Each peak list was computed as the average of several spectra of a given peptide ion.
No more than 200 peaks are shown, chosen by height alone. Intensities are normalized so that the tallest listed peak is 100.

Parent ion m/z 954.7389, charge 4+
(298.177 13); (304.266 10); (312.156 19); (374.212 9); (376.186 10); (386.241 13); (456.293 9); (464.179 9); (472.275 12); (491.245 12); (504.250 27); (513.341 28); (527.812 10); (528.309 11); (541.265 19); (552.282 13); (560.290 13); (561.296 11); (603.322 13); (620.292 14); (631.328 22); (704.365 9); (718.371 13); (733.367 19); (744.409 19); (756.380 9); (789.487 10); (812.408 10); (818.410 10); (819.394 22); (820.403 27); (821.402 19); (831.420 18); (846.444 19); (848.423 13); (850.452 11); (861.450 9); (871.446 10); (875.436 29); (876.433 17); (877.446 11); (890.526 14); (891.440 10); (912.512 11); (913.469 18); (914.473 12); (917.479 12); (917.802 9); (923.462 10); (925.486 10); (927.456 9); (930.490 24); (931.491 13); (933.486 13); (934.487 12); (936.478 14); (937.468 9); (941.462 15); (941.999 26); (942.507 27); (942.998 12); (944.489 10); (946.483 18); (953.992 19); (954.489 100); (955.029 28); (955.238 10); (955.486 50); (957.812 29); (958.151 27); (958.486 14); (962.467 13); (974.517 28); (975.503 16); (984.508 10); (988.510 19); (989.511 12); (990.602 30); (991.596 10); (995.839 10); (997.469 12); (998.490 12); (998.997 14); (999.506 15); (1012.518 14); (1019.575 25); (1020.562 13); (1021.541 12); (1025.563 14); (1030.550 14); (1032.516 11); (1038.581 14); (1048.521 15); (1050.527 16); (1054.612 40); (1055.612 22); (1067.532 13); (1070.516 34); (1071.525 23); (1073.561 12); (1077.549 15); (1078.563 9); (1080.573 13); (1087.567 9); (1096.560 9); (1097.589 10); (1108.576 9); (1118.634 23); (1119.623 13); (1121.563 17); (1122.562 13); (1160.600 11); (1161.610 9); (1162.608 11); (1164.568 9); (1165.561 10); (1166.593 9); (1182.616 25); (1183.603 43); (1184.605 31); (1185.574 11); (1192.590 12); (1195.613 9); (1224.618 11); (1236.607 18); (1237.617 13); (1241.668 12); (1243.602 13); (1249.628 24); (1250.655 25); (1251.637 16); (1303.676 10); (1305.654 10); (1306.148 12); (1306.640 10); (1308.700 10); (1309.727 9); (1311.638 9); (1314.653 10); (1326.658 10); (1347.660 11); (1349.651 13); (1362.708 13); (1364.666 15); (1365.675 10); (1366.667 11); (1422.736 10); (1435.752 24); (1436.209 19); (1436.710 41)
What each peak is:
y5	513.341
y7 +YL	789.487
y8 +T	890.526
y9 +E	1019.575
y10 +V	1118.634
b9	1012.518
b11 +AV	1182.616
b13 +SG	1326.658
b22²⁺	1164.568
b25²⁺ +EQL	1349.651
y22-H2O²⁺	1236.607
b11-NH3	1165.561
b12-H2O	1251.637
b15-NH3²⁺	812.408
a9	984.508
y9 M+1	1020.562
y10 M+1	1119.623
Top hit: IDEQGNKQVAVSGWQEN(+0.98)SGVSLEQLVETYLPVGLK [90%]
Mods: deamidation on N17
Chemical formula: C168H267N43O58
Calculated mass: 3814.9265 Da
Intensity explained: 11%
Cleavages seen: 9 of 34
From protein: 1-(5-phosphoribosyl)-5-[(5-phosphoribosylamino)methylideneamino] imidazole-4-carboxamide isomerase (hisA, P10371)
Order not fixed by the main ion series: I1-V9, A10-V11, S12-G13, W14-L22, E23-L25, Y29-L30, P31-K35

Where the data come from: Sample from Escherichia coli. Fragmentation used: HCD.